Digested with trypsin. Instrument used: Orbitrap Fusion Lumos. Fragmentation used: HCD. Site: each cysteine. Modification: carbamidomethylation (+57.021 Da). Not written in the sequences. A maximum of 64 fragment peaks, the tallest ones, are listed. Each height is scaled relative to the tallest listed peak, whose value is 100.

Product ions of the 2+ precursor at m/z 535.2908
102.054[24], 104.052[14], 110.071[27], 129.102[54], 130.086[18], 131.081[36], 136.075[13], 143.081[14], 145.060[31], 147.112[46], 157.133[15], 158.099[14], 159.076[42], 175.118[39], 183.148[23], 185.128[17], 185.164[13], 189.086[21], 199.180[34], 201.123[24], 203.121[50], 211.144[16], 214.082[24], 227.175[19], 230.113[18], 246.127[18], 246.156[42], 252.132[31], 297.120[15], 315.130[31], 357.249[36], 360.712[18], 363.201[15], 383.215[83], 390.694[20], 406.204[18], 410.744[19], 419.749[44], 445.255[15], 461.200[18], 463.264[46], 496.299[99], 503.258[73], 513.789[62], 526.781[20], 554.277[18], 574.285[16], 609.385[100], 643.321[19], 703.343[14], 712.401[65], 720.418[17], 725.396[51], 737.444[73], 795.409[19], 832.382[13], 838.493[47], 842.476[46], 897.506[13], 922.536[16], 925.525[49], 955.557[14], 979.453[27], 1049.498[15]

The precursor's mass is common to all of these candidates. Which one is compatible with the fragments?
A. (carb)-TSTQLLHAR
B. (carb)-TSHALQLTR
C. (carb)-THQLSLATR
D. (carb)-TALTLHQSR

The answer is A. b and y ions matched: 13 for A, 6 for B, 4 for C and 4 for D.

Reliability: 90%
Ions assigned:
- 175.12: y1+
- 246.16: y2+
- 383.22: y3+
- 496.30: y4+
- 609.39: y5+
- 737.44: y6+
- 838.49: y7+
- 419.75: y7++
- 925.53: y8+
- 463.26: y8++
- 145.06: b1+
- 461.20: b4+
- 574.29: b5+
- 720.42: y6-NH3+
- 360.71: y6-NH3++
- 410.74: y7-H2O++
- 214.08: b2-H2O+
- 315.13: b3-H2O+
- 526.78: parent-NH3++
- 189.09: ST internal
- 199.18: LL-CO internal
- 227.18: LL internal
- 230.11: TQ internal
- 110.07: immonium H